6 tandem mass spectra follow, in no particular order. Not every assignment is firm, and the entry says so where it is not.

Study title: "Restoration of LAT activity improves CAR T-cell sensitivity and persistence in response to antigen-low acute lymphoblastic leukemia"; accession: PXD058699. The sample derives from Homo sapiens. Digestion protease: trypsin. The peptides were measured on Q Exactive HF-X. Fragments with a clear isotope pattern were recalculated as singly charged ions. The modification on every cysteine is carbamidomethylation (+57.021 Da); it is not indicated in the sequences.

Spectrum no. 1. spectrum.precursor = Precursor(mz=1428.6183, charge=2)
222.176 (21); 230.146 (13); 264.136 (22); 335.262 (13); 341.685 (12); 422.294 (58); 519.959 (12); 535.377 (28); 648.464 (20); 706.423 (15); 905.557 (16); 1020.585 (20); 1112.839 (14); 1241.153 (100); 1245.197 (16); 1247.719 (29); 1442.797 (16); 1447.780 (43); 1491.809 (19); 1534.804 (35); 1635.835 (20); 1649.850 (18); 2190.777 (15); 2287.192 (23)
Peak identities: 222.176 -> y2; 335.262 -> y3; 422.294 -> y4; 535.377 -> y5; 648.464 -> y6; 905.557 -> y8; 1020.585 -> y9; 1247.719 -> y11; 1491.809 -> y13; 1635.835 -> y15; 2190.777 -> b19-H2O
Likeliest peptide: VVIDS[Phospho]DTEDS[Phospho]GSDENLDQELLSLAK[Label:2H(4)]
Match confidence: 30%
Competing matches: VVIDS[Phospho]DT[Phospho]EDSGSDENLDQELLSLAK[Label:2H(4)] - 25%; VVIDSDT[Phospho]EDS[Phospho]GSDENLDQELLSLAK[Label:2H(4)] - 15%; VVIDS[Phospho]DTEDSGS[Phospho]DENLDQELLSLAK[Label:2H(4)] - 10%

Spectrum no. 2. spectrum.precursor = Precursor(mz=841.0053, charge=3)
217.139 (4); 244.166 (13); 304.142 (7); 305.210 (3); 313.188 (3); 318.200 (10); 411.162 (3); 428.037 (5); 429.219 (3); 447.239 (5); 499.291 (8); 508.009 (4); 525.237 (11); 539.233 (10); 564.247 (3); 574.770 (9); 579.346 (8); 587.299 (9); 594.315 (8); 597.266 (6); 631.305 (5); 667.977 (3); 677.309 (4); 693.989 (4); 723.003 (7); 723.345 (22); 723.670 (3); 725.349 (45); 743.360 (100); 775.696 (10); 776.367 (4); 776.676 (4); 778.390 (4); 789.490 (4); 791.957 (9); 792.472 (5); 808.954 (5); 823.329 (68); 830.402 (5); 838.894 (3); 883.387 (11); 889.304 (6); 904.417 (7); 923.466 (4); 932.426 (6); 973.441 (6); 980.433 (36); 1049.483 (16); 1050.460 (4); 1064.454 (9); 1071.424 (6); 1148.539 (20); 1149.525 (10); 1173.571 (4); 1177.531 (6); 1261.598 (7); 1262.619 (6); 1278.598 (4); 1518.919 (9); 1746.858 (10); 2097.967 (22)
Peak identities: 318.200 -> y2; 447.239 -> y3; 525.237 -> y8-H3PO4^2+; 574.770 -> y9-H3PO4^2+; 594.315 -> y4; 631.305 -> y10-H3PO4^2+; 723.345 -> y5; 883.387 -> y6; 889.304 -> b8; 904.417 -> b9-H3PO4; 932.426 -> y15-H3PO4^2+; 980.433 -> y7; 1049.483 -> y17-H3PO4^2+; 1064.454 -> b10-H3PO4; 1148.539 -> y9-H3PO4; 1177.531 -> b11-H3PO4; 1261.598 -> y10-H3PO4; 2097.967 -> y17-H3PO4
Likeliest peptide: SAS[Phospho]PHDVDLCLVS[Phospho]PCEFEHR[Label:13C(6)]
Match confidence: 55%
Competing matches: S[Phospho]ASPHDVDLCLVS[Phospho]PCEFEHR[Label:13C(6)] - 45%
Protein match: Microtubule-associated protein 1S (MAP1S, Q66K74)

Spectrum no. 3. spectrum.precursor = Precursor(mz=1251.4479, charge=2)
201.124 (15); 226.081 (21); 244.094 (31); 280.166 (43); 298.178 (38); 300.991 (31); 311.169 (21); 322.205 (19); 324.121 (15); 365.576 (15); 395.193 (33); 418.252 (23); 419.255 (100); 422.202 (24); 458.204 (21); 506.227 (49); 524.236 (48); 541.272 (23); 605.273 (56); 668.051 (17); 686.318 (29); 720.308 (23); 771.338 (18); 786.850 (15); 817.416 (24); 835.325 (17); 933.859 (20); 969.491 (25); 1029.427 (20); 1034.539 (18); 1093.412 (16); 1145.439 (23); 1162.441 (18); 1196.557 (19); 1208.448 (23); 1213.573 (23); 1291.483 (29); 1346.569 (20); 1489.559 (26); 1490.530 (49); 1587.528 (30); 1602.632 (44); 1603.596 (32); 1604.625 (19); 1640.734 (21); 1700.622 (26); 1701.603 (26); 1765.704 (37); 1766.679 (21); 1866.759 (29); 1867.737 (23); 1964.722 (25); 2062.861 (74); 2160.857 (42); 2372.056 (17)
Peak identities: 226.081 -> b2-H2O; 244.094 -> b2; 280.166 -> internal-PVT-H2O; 298.178 -> internal-PVT; 311.169 -> y2; 324.121 -> b3-NH3; 422.202 -> b4-H2O; 458.204 -> y3; 524.236 -> b5-NH3; 541.272 -> b5; 605.273 -> y4; 686.318 -> b6-H2O; 720.308 -> y5; 817.416 -> b7; 835.325 -> y6; 1093.412 -> y8; 1208.448 -> y9; 1291.483 -> y10-H3PO4; 1587.528 -> y12-H3PO4; 1700.622 -> y13-H3PO4; 1964.722 -> y15-H3PO4; 2160.857 -> y17-H3PO4
Likeliest peptide: QDPVTYIS[Phospho]ET[Phospho]DEEDDFM[Oxidation]CK[Label:2H(4)]
Match confidence: 99%
Mods: phosphorylation on S8, phosphorylation on T10, oxidation on M17 and a SILAC label on K19
Protein match: Replication factor C subunit 1 (RFC1, P35251)

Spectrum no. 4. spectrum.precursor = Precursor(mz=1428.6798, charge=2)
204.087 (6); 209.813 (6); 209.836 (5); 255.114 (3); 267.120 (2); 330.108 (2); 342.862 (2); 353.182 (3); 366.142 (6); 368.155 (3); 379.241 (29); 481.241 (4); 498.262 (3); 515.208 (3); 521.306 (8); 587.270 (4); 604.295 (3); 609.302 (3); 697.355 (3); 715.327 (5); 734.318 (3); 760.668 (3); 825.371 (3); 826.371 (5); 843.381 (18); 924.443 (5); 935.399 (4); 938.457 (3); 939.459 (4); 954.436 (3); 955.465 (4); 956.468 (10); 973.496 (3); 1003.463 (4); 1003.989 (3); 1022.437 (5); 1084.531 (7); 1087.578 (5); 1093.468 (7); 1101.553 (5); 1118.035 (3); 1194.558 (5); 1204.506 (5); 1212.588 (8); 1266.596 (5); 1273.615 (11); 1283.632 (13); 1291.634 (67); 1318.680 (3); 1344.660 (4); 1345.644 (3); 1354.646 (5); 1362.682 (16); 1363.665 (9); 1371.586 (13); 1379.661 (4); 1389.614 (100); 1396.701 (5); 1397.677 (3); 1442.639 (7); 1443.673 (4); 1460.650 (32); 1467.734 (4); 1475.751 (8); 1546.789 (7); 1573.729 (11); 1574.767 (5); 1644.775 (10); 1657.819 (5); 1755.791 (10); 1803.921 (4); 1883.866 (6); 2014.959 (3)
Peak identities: 379.241 -> y3; 515.208 -> internal-EEQQ; 587.270 -> b5; 715.327 -> b6; 734.318 -> y6; 825.371 -> b7-H2O; 826.371 -> b7-NH3; 843.381 -> b7; 924.443 -> y9-H3PO4; 935.399 -> y8; 938.457 -> b8-H2O; 939.459 -> b8-NH3; 956.468 -> b8; 1022.437 -> y9; 1084.531 -> b9; 1093.468 -> y10; 1204.506 -> y11-NH3; 1212.588 -> b10; 1266.596 -> b11-NH3; 1283.632 -> b11; 1291.634 -> y13-H3PO4; 1362.682 -> y14-H3PO4; 1371.586 -> y13-H2O; 1389.614 -> y13; 1396.701 -> b12; 1442.639 -> y14-H2O; 1460.650 -> y14; 1467.734 -> b13; 1475.751 -> y15-H3PO4; 1546.789 -> b14-H2O; 1573.729 -> y15; 1644.775 -> y16; 1755.791 -> y17-NH3; 1883.866 -> y18-NH3
Likeliest peptide: ISEEQQQLQQALAPAQASSNSST[Phospho]PTR[Label:13C(6)]
Match confidence: 65%
Competing matches: ISEEQQQLQQALAPAQASSNS[Phospho]STPTR[Label:13C(6)] - 15%; ISEEQQQLQQALAPAQASSNSS[Phospho]TPTR[Label:13C(6)] - 15%
Protein match: Golgin subfamily A member 4 (GOLGA4, Q13439)

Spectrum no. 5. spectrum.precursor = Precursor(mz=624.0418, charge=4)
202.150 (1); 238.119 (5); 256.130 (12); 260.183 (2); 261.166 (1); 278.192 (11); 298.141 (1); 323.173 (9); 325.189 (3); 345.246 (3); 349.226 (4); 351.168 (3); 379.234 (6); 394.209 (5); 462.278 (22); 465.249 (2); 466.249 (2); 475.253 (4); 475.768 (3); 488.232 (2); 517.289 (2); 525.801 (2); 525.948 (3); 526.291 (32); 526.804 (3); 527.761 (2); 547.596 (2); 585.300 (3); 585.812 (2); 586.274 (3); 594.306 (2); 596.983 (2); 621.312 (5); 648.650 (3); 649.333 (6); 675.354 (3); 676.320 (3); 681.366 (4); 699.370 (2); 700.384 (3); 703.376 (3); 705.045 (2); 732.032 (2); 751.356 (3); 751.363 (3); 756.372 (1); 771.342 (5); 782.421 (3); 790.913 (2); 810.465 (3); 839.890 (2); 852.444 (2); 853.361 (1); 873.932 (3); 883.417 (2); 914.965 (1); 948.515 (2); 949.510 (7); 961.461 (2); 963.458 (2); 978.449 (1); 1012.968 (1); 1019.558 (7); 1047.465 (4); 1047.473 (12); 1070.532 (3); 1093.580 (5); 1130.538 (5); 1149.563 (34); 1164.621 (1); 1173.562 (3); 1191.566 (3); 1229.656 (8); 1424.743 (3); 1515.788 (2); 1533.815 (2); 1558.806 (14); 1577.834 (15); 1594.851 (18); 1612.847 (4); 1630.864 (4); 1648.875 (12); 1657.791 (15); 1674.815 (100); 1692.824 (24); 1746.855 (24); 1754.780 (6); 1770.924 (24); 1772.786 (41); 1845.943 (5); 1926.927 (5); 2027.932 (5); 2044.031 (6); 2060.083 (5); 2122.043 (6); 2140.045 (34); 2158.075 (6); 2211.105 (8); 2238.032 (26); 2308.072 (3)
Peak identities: 238.119 -> b3-H2O; 256.130 -> b3; 260.183 -> y2-H2O; 261.166 -> y2-NH3; 278.192 -> y2; 323.173 -> internal-QPP; 325.189 -> internal-PVQ; 462.278 -> y4; 475.253 -> y9-H3PO4^2+; 649.333 -> b7-H3PO4; 700.384 -> internal-PR[Label:13C(6)]PQSQ; 751.363 -> internal-PVQS[Phospho]PR[Label:13C(6)]; 852.444 -> y8-H3PO4; 853.361 -> y7; 873.932 -> y15^2+; 1047.473 -> y9; 1070.532 -> y19-H3PO4^2+; 1648.875 -> y15-H3PO4; 1746.855 -> y15; 2140.045 -> y19-H3PO4; 2211.105 -> y20-H3PO4; 2238.032 -> y19
Likeliest peptide: SPAPVQS[Phospho]PR[Label:13C(6)]PQSQPPHSS[Phospho]PSPR[Label:13C(6)]
Match confidence: 70%
Competing matches: SPAPVQS[Phospho]PR[Label:13C(6)]PQSQPPHS[Phospho]SPSPR[Label:13C(6)] - 10%
Protein match: CREB-binding protein (CREBBP, Q92793)

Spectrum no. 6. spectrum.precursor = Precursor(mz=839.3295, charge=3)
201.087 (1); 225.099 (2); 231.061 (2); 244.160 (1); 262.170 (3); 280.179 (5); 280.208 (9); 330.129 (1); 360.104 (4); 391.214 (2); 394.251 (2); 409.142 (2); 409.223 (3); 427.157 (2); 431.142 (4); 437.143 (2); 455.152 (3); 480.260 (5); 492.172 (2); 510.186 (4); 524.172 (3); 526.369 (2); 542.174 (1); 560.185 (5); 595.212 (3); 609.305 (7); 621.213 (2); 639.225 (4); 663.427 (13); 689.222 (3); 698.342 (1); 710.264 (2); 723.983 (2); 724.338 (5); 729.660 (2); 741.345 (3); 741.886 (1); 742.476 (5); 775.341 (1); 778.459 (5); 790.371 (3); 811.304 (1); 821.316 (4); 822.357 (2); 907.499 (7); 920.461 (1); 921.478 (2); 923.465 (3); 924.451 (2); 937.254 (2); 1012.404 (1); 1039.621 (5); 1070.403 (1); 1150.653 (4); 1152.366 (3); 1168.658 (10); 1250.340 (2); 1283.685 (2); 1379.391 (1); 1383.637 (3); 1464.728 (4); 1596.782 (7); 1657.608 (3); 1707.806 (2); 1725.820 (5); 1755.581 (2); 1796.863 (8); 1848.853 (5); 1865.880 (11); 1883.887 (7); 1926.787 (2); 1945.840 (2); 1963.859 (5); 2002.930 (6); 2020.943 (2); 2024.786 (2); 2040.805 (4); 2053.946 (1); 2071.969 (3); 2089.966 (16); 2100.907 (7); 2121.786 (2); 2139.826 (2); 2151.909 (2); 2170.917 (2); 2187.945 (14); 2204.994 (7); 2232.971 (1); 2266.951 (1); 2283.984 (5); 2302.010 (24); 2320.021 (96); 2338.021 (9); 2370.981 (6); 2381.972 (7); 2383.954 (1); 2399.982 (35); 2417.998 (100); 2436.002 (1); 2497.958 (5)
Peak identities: 231.061 -> b2; 280.208 -> y2; 391.214 -> internal-EK[Label:2H(4)]E; 394.251 -> y3; 427.157 -> a4; 437.143 -> b4-H2O; 455.152 -> b4; 524.172 -> b5-H3PO4; 526.369 -> y4; 595.212 -> b6-H3PO4; 663.427 -> y5; 778.459 -> y6; 790.371 -> y12^2+; 907.499 -> y7; 937.254 -> b8; 1039.621 -> y8; 1150.653 -> y9-H2O; 1168.658 -> y9; 1250.340 -> b11-H3PO4; 1283.685 -> y10; 1379.391 -> b12-H3PO4; 1596.782 -> y13-H3PO4; 1725.820 -> y14-H3PO4; 1755.581 -> b15-H3PO4; 1796.863 -> y15-H3PO4; 1963.859 -> y16-H3PO4; 2024.786 -> b17-H3PO4; 2100.907 -> y17-H3PO4; 2187.945 -> y18-H3PO4; 2383.954 -> y19-NH3
Likeliest peptide: DDSHS[Phospho]AEDS[Phospho]EDEK[Label:2H(4)]EDHK[Label:2H(4)]NVR[Label:13C(6)]
Match confidence: 85%
Competing matches: DDS[Phospho]HSAEDS[Phospho]EDEK[Label:2H(4)]EDHK[Label:2H(4)]NVR[Label:13C(6)] - 10%
Mods: phosphorylation on S5, phosphorylation on S9, a SILAC label on K13, a SILAC label on K17 and a heavy SILAC label on R20
Protein match: Nuclear ubiquitous casein and cyclin-dependent kinase substrate 1 (NUCKS1, Q9H1E3)